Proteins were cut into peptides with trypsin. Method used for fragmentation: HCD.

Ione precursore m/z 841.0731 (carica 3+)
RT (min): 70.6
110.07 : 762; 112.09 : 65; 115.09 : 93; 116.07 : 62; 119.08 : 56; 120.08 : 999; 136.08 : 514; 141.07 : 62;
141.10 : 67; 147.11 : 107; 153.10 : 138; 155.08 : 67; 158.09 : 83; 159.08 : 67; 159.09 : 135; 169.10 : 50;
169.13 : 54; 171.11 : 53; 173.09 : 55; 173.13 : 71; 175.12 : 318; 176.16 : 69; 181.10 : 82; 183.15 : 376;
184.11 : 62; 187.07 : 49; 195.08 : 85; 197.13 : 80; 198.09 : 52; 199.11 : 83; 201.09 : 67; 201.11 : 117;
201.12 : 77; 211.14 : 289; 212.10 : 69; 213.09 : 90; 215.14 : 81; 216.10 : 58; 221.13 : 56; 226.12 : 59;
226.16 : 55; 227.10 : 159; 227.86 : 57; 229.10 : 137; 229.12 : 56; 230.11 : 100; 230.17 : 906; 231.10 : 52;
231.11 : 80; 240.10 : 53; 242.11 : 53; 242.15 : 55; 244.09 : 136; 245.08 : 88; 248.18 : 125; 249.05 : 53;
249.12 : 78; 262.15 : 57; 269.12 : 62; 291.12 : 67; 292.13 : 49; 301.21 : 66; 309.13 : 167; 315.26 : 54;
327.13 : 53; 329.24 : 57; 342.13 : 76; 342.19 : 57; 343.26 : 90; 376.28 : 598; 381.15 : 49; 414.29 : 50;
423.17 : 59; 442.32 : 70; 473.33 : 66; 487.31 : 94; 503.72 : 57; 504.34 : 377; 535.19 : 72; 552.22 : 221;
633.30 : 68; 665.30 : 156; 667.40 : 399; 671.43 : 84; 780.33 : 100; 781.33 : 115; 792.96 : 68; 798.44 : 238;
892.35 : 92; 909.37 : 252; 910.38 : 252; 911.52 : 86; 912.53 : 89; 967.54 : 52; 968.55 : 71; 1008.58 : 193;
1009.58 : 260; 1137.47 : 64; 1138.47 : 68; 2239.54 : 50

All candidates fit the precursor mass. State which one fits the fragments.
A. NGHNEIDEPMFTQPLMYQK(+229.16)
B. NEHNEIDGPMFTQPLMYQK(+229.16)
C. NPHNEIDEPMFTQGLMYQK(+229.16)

A, which is NGHNEIDEPMFTQPLMYQK(+229.16).

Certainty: secure, 99%
Ion assignments: 110.07 -> H immonium, 120.08 -> F immonium, 136.08 -> Y immonium, 183.15 -> int(PL-CO), 199.11 -> int(EP-CO), 201.11 -> int(PM-CO), 201.12 -> int(ID-CO), 211.14 -> int(PL), 212.10 -> int(TQ-H2O), 216.10 -> int(NE-CO), 221.13 -> int(FT-CO), 226.12 -> int(QP), 227.10 -> int(EP), 229.10 -> int(PM), 229.12 -> int(ID), 230.11 -> int(TQ), 230.17 -> intact tag, 231.11 -> int(FT-H2O), 244.09 -> int(NE), 245.08 -> int(DE), 249.12 -> int(FT), 291.12 -> b3-H2O, 292.13 -> int(YQ), 309.13 -> b3, 342.13 -> int(DEP), 342.19 -> int(PLM), 376.28 -> y1, 381.15 -> int(HNE), 423.17 -> b4, 487.31 -> y2-NH3, 503.72 -> b9++, 504.34 -> y2, 535.19 -> b5-NH3, 552.22 -> b5, 665.30 -> b6, 667.40 -> y3, 780.33 -> b7, 798.44 -> y4, 892.35 -> b8-NH3, 909.37 -> b8, 910.38 -> b8 isotope, 911.52 -> y5, 912.53 -> y5 isotope, 1008.58 -> y6, 1137.47 -> b10, 1138.47 -> b10 isotope